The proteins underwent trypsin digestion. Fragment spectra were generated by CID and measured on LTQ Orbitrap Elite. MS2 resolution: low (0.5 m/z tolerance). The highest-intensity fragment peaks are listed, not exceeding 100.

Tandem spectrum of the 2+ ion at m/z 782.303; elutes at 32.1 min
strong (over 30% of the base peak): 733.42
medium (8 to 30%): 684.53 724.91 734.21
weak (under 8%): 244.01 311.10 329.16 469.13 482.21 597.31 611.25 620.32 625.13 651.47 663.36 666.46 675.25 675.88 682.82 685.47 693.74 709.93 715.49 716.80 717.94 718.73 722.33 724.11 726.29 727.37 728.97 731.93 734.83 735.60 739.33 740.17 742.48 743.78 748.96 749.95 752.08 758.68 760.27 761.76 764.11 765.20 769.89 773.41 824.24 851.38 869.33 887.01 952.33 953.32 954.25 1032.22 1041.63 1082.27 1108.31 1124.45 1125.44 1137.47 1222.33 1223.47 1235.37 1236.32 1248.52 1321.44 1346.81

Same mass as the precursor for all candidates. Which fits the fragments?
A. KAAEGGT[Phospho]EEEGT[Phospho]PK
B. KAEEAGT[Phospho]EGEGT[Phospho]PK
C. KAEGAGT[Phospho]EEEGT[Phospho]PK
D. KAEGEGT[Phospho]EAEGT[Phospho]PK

C, sequence KAEGAGT[Phospho]EEEGT[Phospho]PK.

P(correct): 0.99
Assignments: 733.42: precursor-H3PO4 2+, 1222.33: b12-H3PO4, 773.41: precursor-H2O 2+, 1235.37: y11, 1223.47: b12-H3PO4 isotope, 597.31: b7-H3PO4, 740.17: y6, 851.38: y7-H2O, 953.32: b9, 244.01: y2, 1236.32: y11 isotope, 869.33: y7, 726.29: b8-H3PO4, 722.33: y6-H2O, 482.21: y4, 952.33: y8-H3PO4, 1137.47: y11-H3PO4, 727.37: b8-H3PO4 isotope, 954.25: b9 isotope